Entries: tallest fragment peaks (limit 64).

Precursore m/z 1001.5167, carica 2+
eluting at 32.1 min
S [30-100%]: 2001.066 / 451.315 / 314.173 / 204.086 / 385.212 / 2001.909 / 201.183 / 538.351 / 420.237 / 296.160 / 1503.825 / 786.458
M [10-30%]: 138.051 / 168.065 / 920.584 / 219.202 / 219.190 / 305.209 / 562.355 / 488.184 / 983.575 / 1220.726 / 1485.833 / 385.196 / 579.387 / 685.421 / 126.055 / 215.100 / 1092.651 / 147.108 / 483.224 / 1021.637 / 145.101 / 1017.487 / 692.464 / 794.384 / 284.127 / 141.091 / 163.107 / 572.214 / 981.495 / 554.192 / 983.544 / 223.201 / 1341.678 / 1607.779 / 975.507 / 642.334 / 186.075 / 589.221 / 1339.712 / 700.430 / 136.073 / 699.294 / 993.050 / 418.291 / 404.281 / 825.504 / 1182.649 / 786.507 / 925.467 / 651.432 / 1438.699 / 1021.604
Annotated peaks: 215.100 b_2, 284.127 internal PAD, 296.160 b_3-H2O, 314.173 b_3, 385.212 b_4, 451.315 y_1, 483.224 internal PADQA, 562.355 y_2-NH3, 579.387 y_2, 692.464 y_3, 920.584 y_5, 1021.604 y_6, 1092.651 y_7, 1220.726 y_8, 1485.833 y_11-H2O, 1503.825 y_11
Ranking:
* (+42.01)-ATVANPADQATDLLQK(+304.21) 99%
Elemental formula: C79[13C]7H144N23[15N]O30; Theoretical neutral mass: 2001.0685 Da; Share of listed intensity explained: 32%; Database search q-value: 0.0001; Source protein: YTH domain-containing family protein (Ahy_B03g063380, A0A444ZX60); Protein's organism: Arachis hypogaea; Order taken from the database: A1-T2, P6-D8, D12-L13

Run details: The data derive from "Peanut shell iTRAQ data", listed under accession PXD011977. The analysed material came from Arachis hypogaea. The digesting enzyme was trypsin. The data come from TripleTOF 5600.